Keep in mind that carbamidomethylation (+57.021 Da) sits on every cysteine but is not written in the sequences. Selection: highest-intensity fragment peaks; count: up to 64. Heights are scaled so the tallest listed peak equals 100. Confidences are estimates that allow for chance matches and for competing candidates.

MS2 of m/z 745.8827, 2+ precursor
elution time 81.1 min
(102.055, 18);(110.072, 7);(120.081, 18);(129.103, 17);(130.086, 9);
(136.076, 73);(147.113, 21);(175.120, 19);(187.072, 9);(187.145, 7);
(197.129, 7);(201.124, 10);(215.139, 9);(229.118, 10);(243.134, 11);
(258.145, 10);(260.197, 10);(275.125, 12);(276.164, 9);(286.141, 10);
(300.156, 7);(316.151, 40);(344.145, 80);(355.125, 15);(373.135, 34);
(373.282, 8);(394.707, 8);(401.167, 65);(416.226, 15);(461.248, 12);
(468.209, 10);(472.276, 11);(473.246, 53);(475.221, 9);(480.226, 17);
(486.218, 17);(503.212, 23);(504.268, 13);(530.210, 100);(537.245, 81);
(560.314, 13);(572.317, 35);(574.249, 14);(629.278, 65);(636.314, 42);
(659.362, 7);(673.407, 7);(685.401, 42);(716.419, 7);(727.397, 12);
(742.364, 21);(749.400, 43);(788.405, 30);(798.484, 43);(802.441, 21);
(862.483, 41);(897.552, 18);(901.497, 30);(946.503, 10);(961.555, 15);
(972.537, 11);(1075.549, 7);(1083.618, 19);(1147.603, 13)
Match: [Formyl]-SDIGEVILVGGM[Oxidation]TR
Match confidence: very likely, 90%
Chemical formula: C62H107N17O23S
Monoisotopic mass: 1489.7446 Da
Error: +4.2 ppm
Matched intensity: 64%
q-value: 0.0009
Protein match: Stress-70 protein, mitochondrial (HSPA9, P38646)
Protein positions: 378-391
Order not fixed by the main ion series: S1-I3, G11-M12
Fragment annotation: {"530.210": "b5", "537.245": "y5", "344.145": "b3", "629.278": "b6", "401.167": "b4", "473.246": "y5-CH4SO", "798.484": "y8-CH4SO", "749.400": "y7", "685.401": "y7-CH4SO", "636.314": "y6", "862.483": "y8", "316.151": "a3", "572.317": "y6-CH4SO", "742.364": "b7", "175.120": "y1", "1083.618": "y11-CH4SO", "102.055": "E immonium", "897.552": "y9-CH4SO", "480.226": "y4", "961.555": "y9", "416.226": "y4-CH4SO", "472.276": "y9-H2O^2+", "286.141": "DIG internal", "229.118": "DI internal", "201.124": "DI-CO internal", "276.164": "y2", "187.072": "GE internal", "300.156": "IGE internal"}

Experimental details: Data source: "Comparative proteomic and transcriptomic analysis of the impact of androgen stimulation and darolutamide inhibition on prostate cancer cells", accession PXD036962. The sample under study is from Homo sapiens. The sample: strain: VCaP; material: prostate cancer cell line. Digestion was done with trypsin. Spectra from Q Exactive Plus, fragmentation method HCD.